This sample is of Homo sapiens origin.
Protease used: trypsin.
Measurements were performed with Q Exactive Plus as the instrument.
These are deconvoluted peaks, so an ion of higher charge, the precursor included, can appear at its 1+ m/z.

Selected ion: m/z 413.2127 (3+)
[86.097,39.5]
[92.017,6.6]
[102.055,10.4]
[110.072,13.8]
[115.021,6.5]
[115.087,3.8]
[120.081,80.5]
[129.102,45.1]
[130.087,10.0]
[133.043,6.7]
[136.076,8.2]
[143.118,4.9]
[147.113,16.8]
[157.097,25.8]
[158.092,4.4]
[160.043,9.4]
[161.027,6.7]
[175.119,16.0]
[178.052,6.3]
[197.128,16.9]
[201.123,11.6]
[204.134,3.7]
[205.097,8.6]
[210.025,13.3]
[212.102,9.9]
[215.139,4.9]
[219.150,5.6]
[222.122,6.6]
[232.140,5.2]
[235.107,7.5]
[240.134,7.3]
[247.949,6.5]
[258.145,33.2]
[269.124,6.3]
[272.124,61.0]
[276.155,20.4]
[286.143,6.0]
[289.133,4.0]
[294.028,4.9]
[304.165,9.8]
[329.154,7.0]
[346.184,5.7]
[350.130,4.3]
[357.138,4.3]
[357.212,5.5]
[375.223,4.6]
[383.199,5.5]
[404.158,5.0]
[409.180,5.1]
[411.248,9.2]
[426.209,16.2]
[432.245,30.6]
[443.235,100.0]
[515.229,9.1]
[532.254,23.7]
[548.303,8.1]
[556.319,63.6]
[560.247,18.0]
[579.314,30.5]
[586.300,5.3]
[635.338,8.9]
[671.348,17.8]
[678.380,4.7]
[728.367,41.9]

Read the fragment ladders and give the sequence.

Neutral mass 1236.616 Da (precursor m/z 413.2127, 3+).

y fragments, read from the C-terminus, starting with one water and one proton (19.018):
y1 147.113: +128.095 = K
y2 276.155: +129.042 = E
y3 375.223: +99.068 = V
y4 432.245: +57.022 = G
y5 579.314: +147.069 = F
y6 678.380: +99.066 = V
Gap from the last y ion to MH+: 559.24 = a gap, not read here

b ions in order from the N-terminus, measured from a proton (1.007):
b2 289.133: +288.126 = possibly C(+57.02) + K
b3 404.158: +115.025 = D
b ion 560.247: +156.089 = possibly R, or G + V

Result: {288.126}D{156.089}VFGVEK, incomplete where a mass is shown.

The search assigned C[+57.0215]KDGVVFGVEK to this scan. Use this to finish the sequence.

C[+57.0215]K accounts for the 288.126 gap (calc. 288.126).
GV accounts for the 156.089 gap (calc. 156.090).
The whole peptide comes to 1236.617 Da, against 1236.616 measured.

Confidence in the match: 99%
Labelled peaks: imm(E) (102.055), imm(F) (120.081), y(1)-H2O (129.102), y(1)-NH3 (130.087), a(1) (133.043), y(1) (147.113), y(2)-H2O (258.145), DGV internal (272.124), y(2) (276.155), b(2) (289.133), VFG internal (304.165), y(3)-H2O (357.212), y(3) (375.223), b(3) (404.158), y(4) (432.245), a(5) (532.254), b(5) (560.247), y(5) (579.314), y(6) (678.380)